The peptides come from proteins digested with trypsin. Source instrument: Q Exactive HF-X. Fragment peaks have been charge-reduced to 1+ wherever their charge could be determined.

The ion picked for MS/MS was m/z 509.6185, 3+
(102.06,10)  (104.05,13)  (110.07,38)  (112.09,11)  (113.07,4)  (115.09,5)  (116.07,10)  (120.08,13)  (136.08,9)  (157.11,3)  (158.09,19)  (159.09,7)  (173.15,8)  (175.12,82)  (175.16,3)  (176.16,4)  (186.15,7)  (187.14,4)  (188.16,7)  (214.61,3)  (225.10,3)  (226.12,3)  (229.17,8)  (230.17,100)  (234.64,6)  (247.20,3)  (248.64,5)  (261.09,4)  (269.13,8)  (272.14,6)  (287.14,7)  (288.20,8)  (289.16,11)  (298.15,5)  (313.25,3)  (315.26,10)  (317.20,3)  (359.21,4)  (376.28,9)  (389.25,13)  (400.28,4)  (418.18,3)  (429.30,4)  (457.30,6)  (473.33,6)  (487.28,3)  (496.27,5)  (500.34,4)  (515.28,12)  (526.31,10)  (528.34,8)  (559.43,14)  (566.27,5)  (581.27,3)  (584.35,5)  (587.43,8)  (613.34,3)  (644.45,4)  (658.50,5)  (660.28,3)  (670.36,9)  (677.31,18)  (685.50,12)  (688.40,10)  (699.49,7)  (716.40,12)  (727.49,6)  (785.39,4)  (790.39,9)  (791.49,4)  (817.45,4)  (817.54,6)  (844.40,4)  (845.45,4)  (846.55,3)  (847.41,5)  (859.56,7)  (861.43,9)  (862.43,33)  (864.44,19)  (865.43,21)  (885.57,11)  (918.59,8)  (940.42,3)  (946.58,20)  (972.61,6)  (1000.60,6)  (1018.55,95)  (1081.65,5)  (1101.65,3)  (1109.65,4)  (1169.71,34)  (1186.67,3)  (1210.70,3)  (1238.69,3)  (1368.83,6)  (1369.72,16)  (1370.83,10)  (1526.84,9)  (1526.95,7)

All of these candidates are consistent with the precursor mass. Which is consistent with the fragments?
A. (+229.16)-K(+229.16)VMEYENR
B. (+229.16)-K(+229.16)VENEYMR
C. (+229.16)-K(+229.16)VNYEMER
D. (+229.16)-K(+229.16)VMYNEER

Select A ((+229.16)-K(+229.16)VMEYENR). Match counts for b and y ions: 9 for A, 3 for B, 3 for C and 4 for D.

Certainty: 0.98
Peak labels: imm E = 102.06, imm M = 104.05, imm R-NH3 = 112.09, imm Y = 136.08, y(1)-H2O = 157.11, y(1)-NH3 = 158.09, y(1) = 175.12, cleaved tag = 230.17, y(2)-NH3 = 272.14, y(2) = 289.16, a(1) = 559.43, y(4) = 581.27, b(1) = 587.43, a(2) = 658.50, b(3) = 817.54, a(4) = 918.59, y(7) = 940.42, b(4) = 946.58, a(5) = 1081.65, b(5) = 1109.65, a(6) = 1210.70, b(6) = 1238.69, prec = 1526.84